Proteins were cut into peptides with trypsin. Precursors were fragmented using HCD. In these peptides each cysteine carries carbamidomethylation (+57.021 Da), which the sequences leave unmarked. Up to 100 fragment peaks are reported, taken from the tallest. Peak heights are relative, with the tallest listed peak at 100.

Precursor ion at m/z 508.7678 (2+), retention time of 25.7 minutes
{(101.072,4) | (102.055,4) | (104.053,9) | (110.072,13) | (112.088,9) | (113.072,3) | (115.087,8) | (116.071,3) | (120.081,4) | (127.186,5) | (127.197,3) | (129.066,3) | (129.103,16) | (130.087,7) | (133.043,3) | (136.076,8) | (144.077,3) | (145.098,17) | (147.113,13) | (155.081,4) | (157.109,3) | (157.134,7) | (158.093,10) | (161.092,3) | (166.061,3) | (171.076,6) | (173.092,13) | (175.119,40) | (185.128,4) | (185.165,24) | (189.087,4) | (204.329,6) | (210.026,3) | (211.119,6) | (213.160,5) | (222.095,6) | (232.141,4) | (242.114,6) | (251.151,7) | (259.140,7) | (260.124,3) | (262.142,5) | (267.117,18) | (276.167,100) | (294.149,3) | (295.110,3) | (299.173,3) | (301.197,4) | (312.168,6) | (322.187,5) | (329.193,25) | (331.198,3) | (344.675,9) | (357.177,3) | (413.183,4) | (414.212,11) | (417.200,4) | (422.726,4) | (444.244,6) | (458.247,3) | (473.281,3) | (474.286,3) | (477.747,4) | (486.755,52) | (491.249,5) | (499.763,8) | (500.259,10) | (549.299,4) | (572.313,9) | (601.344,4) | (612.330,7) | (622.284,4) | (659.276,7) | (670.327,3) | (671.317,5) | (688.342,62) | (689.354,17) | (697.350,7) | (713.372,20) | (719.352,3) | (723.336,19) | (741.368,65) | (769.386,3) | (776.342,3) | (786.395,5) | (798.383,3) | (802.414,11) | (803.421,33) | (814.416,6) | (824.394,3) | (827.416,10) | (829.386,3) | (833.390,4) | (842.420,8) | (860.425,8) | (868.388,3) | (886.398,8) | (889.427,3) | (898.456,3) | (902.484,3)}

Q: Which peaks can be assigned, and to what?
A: 175.119 y1, 276.167 y2, 688.342 y5, 344.675 y5++, 422.726 y6++, 458.247 y7++, 173.092 b2, 329.193 b3, 612.330 b5, 741.368 b6, 842.420 b7, 157.109 y1-H2O, 158.093 y1-NH3, 259.140 y2-NH3, 670.327 y5-H2O, 671.317 y5-NH3, 827.416 y6-NH3, 414.212 y6-NH3++, 898.456 y7-NH3, 155.081 b2-H2O, 312.168 b3-NH3, 145.098 a2, 301.197 a3, 713.372 a6, 499.763 parent-H2O++, 500.259 parent-NH3++, 413.183 internal-PWE, 102.055 Imm-E, 112.088 Imm-R-NH3

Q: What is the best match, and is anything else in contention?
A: TARPWETR
Probability correct: 99%

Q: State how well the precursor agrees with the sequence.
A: Using the theoretical m/z of 508.7672, one obtains an error of +1.1 ppm.

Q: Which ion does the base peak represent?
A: For m/z 276.167, the assignment is y2: the last 2 residues (TR), charge 1+.

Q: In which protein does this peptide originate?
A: NADH-ubiquinone oxidoreductase 75 kDa subunit, mitochondrial (NDUFS1, P28331), residues 239 to 246.

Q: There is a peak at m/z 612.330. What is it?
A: The peak at m/z 612.330 belongs to b5, i.e. the first 5 residues (TARPW), charge 1+.